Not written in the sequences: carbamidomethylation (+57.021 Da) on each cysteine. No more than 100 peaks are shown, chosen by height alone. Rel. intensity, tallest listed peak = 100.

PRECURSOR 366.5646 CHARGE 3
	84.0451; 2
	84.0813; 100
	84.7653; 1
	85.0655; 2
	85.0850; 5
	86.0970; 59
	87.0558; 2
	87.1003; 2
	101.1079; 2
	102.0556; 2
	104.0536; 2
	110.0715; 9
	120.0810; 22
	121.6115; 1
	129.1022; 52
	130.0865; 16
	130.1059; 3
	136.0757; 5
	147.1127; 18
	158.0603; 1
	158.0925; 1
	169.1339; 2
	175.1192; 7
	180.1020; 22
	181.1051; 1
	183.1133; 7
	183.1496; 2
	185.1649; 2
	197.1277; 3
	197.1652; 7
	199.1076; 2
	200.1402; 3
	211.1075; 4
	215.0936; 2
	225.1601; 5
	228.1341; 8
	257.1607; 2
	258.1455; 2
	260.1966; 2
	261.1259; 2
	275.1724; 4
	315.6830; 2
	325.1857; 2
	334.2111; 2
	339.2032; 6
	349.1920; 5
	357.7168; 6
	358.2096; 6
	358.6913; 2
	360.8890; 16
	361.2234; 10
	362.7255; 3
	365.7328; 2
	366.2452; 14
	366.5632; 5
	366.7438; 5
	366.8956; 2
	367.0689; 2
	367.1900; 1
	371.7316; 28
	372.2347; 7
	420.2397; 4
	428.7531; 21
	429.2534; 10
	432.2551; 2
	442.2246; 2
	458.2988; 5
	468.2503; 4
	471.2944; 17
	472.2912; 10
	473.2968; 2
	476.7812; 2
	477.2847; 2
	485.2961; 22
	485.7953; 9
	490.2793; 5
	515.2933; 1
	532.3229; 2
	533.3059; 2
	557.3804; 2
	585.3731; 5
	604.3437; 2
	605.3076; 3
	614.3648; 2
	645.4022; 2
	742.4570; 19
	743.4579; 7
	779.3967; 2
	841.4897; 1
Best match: KLNPLRQTK, good
Modified residues: none | Elemental formula: C48H88N16O13 | Monoisotopic mass: 1096.6717 Da | Precursor error: +0.3 ppm | Explained intensity: 71% | Bonds covered: 6 of 8 | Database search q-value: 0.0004 | Taxon: Nasonia vitripennis | Observed mass: 1096.672 Da | Order not shown by the fragments: R6-T8
Identified fragments:
m/z 147.1127: y1
m/z 532.3229: y4
m/z 645.4022: y5
m/z 742.4570: y6
m/z 371.7316: y6++
m/z 428.7531: y7++
m/z 485.2961: y8++
m/z 129.1022: y1-H2O
m/z 130.0865: y1-NH3
m/z 358.2096: y3-H2O
m/z 180.1020: y3-NH3++
m/z 515.2933: y4-NH3
m/z 362.7255: y6-H2O++
m/z 420.2397: y7-NH3++
m/z 476.7812: y8-NH3++
m/z 225.1601: b2-NH3
m/z 339.2032: b3-NH3
m/z 275.1724: b5-NH3++
m/z 101.1079: a1
m/z 360.8890: precursor-NH3+++
m/z 366.5632: precursor+++
m/z 200.1402: int. LN-CO
m/z 228.1341: int. LN
m/z 325.1857: int. LNP
m/z 84.0451: imm. Q-NH3
m/z 84.0813: imm. K-NH3
m/z 86.0970: imm. L/I
m/z 87.0558: imm. N
m/z 85.0850: imm. K-NH3 isotope
m/z 87.1003: imm. L/I isotope
m/z 130.1059: y1-H2O isotope
m/z 361.2234: precursor-NH3+++ isotope
m/z 366.8956: precursor+++ isotope
m/z 372.2347: y6++ isotope
m/z 429.2534: y7++ isotope
m/z 477.2847: y8-NH3++ isotope
m/z 485.7953: y8++ isotope
m/z 743.4579: y6 isotope

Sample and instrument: This one is from Nasonia vitripennis. Proteolytic enzyme: trypsin. MS used: Q Exactive HF.